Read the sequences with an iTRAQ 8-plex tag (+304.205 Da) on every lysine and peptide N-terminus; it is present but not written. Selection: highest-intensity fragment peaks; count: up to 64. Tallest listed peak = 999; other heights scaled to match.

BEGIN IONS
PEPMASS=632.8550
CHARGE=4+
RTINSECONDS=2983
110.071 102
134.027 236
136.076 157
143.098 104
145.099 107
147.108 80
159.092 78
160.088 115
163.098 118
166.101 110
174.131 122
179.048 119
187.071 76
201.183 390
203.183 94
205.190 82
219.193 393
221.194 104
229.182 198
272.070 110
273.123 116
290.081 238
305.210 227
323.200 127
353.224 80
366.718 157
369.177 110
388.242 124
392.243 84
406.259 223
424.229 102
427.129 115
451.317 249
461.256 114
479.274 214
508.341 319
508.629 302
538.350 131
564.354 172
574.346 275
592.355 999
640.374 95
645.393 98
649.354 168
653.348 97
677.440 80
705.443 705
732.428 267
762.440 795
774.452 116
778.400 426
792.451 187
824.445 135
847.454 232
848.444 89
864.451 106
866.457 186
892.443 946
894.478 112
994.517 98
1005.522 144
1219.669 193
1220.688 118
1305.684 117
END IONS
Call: TWGENIPFKN[Deamidated]SHGK - very high, 99%
Chemical formula: C94[13C]21H178N29[15N]3O31 | Calculated mass: 2527.3951 Da | Mass error: -1.7 ppm | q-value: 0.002 | Source protein: Coagulation factor V (F5, Q28107) | Position in protein: 968-981 | Residues whose order the peaks leave open: W2-G3, P7-F8
Annotated peaks: 110.071: imm. H | 159.092: imm. W | 305.210: cleaved tag | 323.200: y3++ | 366.718: y4++ | 406.259: b1 | 424.229: y5++ | 451.317: y1 | 508.341: y2 | 508.629: y8+++ | 640.374: y6++ | 645.393: y3 | 649.354: b3 | 732.428: y4 | 762.440: y8++ | 778.400: b4 | 792.451: int PFKN[Deamidated] | 847.454: y5 | 864.451: a5 | 892.443: b5 | 1005.522: b6

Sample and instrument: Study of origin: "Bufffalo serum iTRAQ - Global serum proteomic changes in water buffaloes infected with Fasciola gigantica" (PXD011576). The sample was obtained from Bos taurus. Sample conditions: material: serum; extract: abundant protein depletion (ProteoMiner), tryptic peptides. Digestion was done with trypsin. Run on LTQ Orbitrap, fragmented with HCD.